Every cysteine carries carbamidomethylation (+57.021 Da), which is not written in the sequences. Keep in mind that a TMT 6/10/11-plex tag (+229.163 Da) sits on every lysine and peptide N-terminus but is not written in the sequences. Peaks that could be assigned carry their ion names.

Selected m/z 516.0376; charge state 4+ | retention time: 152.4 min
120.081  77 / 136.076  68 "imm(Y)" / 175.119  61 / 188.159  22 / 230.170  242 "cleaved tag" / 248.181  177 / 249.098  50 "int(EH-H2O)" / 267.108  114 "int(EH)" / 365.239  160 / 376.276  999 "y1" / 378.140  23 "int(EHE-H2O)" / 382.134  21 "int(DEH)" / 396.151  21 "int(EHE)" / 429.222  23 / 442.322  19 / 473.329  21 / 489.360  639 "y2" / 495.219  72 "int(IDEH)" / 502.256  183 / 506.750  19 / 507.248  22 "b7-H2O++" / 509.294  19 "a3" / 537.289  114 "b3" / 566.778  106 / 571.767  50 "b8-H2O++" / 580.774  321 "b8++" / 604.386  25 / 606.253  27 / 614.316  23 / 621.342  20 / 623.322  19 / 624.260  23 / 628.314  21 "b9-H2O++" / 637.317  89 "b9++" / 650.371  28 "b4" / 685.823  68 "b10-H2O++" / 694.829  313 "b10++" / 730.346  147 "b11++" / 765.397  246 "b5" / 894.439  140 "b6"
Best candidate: SGYIDEHELDALLK
Certainty: 99%
Runners-up: n/a
Mass error: +0.8 ppm
Organism: Homo sapiens
Residues the ladder does not order: S1-Y3, H7-E8

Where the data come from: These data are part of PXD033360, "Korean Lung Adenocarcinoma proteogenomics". Sample: Homo sapiens. Conditions of this sample: material: lung tissue; clinical group: never-smoker lung adenocarcinoma without EGFR or ALK alteration; extract: tryptic peptides, high-pH reversed-phase fraction, global proteome; fraction: 9. The peptides come from proteins digested with trypsin. Peptides were fragmented with HCD and the spectra were recorded on Q Exactive.